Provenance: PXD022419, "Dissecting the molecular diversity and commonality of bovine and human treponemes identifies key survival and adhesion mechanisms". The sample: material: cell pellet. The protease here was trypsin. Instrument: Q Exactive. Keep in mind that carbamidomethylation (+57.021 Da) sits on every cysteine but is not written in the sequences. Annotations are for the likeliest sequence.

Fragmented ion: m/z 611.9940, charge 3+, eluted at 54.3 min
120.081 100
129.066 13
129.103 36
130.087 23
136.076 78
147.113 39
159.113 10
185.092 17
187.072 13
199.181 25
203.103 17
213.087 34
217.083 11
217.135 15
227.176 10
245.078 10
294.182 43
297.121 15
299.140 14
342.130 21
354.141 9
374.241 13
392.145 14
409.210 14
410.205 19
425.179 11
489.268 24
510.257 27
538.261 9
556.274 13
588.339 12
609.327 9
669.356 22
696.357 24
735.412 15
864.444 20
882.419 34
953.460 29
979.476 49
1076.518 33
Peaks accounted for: {"147.113": "y1", "294.182": "y2", "409.210": "y3", "510.257": "y4", "609.327": "y5", "696.357": "y6", "882.419": "y8", "953.460": "y9", "227.176": "b2", "669.356": "b7", "129.103": "y1-H2O", "130.087": "y1-NH3", "199.181": "a2", "129.066": "int GA", "187.072": "int GE", "217.083": "int ES", "120.081": "Imm-F"}
Peptide call: LIEQGGALVAGESVTDFK, probability 99%
Elemental formula: C81H132N20O28
Monoisotopic mass: 1832.9520 Da
Bonds covered: 10 of 17
Source protein: Tyrosine--tRNA ligase (tyrS, A0AA87NVM3)
Residues whose order the peaks leave open: E3-A7, L8-V9, G11-E12
Likely interfering peptide: FPDEFVDNLK, charge 2, m/z 612.30; its peaks: y3 374.241, y4 489.268, y5 588.339, y7 864.444, y8 979.476